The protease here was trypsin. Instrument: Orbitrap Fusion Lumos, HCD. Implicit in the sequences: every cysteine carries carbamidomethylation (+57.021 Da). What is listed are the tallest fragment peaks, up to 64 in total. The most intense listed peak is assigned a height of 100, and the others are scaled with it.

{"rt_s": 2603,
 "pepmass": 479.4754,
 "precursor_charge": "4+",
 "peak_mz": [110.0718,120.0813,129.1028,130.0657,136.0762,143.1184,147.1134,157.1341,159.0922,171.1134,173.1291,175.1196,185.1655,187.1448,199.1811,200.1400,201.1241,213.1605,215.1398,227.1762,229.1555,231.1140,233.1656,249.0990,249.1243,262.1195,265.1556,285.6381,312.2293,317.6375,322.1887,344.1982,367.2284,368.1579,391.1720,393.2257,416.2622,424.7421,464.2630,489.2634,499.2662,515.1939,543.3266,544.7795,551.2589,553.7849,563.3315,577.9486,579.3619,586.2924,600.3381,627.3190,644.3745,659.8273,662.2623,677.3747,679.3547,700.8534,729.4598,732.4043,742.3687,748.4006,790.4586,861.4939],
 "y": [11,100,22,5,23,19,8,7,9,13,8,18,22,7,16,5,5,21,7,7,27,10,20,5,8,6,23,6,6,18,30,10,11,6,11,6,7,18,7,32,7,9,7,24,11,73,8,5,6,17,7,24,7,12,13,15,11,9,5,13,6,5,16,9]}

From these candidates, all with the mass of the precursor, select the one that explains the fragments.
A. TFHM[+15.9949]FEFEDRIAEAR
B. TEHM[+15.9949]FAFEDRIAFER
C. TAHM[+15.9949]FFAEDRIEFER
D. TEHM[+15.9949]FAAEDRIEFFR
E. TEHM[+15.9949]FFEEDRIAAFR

Option E, TEHM[+15.9949]FFEEDRIAAFR. Matched b and y ions: 3 for A, 6 for B, 1 for C, 7 for D and 13 for E.

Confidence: 99%
Matched peaks: 120.0813 is imm. F; 553.7849 is y9++; 489.2634 is y8++; 322.1887 is y2; 627.3190 is y10++; 544.7795 is y9-H2O++; 175.1196 is y1; 424.7421 is y7++; 662.2623 is b5; 110.0718 is imm. H; 367.2284 is y6++; 700.8534 is y11++; 515.1939 is b4; 464.2630 is y4; 393.2257 is y3; 368.1579 is b3